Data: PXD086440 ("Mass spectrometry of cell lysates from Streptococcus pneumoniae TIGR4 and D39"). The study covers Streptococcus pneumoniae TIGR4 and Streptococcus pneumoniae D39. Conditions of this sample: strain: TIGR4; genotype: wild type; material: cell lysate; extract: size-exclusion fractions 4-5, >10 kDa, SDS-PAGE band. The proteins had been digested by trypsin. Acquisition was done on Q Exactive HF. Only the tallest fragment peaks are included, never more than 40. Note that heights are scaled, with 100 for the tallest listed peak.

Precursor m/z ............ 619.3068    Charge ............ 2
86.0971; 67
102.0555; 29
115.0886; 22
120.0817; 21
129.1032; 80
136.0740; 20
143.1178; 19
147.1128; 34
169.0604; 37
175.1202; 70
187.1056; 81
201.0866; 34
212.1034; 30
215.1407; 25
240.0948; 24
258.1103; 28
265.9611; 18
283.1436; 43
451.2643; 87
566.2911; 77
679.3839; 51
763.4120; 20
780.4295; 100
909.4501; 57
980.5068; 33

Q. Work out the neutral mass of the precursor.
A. That works out to 1236.599 Da: (m/z − 1.00728) × 2.

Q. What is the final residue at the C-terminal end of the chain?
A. Arginine (R).

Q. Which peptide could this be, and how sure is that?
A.
* EGAAETLDYLR (confidence 99%)

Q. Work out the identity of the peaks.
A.
- 175.1202: y1
- 451.2643: y3
- 566.2911: y4
- 679.3839: y5
- 780.4295: y6
- 909.4501: y7
- 980.5068: y8
- 258.1103: b3
- 763.4120: y6-NH3
- 169.0604: b2-H2O
- 240.0948: b3-H2O
- 102.0555: a1
- 201.0866: int(AE)
- 215.1407: int(TL)
- 86.0971: imm(L/I)
- 136.0740: imm(Y)

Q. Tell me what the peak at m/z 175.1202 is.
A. For m/z 175.1202, the assignment is y1: the last residue (R), charge 1+.

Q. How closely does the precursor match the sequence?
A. The calculated m/z comes out at 619.3066, for an error of +0.3 ppm.

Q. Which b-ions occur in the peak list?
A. b3.